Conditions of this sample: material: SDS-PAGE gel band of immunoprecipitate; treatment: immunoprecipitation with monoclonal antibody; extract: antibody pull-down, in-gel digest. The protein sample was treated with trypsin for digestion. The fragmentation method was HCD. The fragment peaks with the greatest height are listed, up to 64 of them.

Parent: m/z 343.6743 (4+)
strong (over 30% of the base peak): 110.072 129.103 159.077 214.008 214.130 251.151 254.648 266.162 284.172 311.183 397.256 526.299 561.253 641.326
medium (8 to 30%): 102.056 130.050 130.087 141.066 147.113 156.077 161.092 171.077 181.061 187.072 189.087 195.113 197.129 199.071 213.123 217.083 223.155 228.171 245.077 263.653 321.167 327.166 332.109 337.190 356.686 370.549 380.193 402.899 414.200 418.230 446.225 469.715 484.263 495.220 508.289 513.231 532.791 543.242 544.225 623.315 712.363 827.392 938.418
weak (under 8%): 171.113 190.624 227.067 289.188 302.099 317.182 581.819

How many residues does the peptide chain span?
It has 12 residues.

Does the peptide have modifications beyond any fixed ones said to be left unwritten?
No.

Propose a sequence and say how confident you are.
1) VKTSEDADELHK [99%]

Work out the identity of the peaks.
E immonium at 102.056, H immonium at 110.072, y1-H2O at 129.103, y1-NH3 at 130.087, y1 at 147.113, b2 at 228.171, y4-H2O²⁺ at 254.648, y4²⁺ at 263.653, y2-H2O at 266.162, y2 at 284.172, internal-DAD at 302.099, internal-KTS at 317.182, y5²⁺ at 321.167, internal-SED at 332.109, y6²⁺ at 356.686, internal-ELH at 380.193, y3 at 397.256, y7²⁺ at 414.200, internal-KTSE at 446.225, y8-H2O²⁺ at 469.715, internal-DELH at 495.220, y4-H2O at 508.289, y9-H2O²⁺ at 513.231, y4 at 526.299, y5-H2O at 623.315, y5 at 641.326, y6 at 712.363, y7 at 827.392, y8-H2O at 938.418